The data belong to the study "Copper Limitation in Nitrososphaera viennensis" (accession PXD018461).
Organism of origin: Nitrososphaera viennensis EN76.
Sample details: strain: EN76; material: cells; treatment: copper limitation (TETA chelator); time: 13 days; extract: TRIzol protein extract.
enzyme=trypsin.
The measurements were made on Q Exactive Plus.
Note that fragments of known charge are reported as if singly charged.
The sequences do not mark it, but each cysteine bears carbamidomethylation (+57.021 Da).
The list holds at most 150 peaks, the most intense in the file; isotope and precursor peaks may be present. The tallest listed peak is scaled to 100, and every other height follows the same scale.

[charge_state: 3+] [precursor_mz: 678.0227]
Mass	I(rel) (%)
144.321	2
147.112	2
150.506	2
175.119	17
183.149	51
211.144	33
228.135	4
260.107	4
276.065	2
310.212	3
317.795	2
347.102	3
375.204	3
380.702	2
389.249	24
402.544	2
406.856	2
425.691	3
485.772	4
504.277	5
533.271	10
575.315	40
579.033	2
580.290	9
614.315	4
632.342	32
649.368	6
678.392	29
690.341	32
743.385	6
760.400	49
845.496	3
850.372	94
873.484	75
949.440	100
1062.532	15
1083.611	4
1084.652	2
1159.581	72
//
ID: KQEFVQLPIVCDADTLR (99%)
Modifications: only the fixed ones
Chemical formula: C89H146N24O28S
Calculated monoisotopic mass: 2031.0459 Da
Error: +0.2 ppm
Matched intensity: 91%
Bonds covered: 12 of 16
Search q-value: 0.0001
Protein: Putative rhodanese sulfurtransferase (NVIE_025130, A0A060HUL3)
Location: 40-56
Precursor neutral mass: 2031.046 Da
Order taken from the database: K1-F4, T15-L16
Annotation: y1 at 175.12, y3 at 389.25, y4 at 504.28, y5 at 575.32, y6 at 690.34, y7 at 850.37, y7(2+) at 425.69, y8 at 949.44, y9 at 1062.53, y10 at 1159.58, y10(2+) at 580.29, b4 at 533.27, b5 at 632.34, b6 at 760.40, b6(2+) at 380.70, b7 at 873.48, b8(2+) at 485.77, b9 at 1083.61, internal-LP-28 at 183.15, internal-LP at 211.14, internal-VQ at 228.14, internal-VC at 260.11, internal-CD at 276.07, internal-PIV at 310.21, internal-CDA at 347.10, internal-FVQ at 375.20